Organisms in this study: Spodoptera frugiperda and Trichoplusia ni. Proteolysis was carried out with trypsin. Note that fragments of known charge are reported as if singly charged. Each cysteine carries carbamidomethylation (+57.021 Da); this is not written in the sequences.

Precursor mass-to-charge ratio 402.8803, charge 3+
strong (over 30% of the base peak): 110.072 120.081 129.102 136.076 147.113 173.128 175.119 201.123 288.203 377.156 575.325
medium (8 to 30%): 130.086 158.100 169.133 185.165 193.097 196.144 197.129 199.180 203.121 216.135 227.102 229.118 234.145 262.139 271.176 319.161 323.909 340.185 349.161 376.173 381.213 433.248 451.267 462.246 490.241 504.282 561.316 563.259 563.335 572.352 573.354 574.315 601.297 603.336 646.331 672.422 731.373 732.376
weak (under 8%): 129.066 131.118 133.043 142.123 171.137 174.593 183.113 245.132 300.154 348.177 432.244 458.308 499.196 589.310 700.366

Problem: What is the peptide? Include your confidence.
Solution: {"QGAHLVGYFSK": 0.99}

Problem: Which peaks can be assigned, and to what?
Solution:
m/z 110.072: imm. H
m/z 120.081: imm. F
m/z 129.102: y1-H2O
m/z 130.086: y1-NH3
m/z 136.076: imm. Y
m/z 147.113: y1
m/z 216.135: y2-H2O
m/z 234.145: y2
m/z 245.132: b5-H2O^2+
m/z 376.173: b4-H2O
m/z 377.156: b4-NH3
m/z 381.213: y3
m/z 490.241: b5-NH3
m/z 589.310: b6-NH3
m/z 601.297: y5
m/z 646.331: b7-NH3
m/z 700.366: y6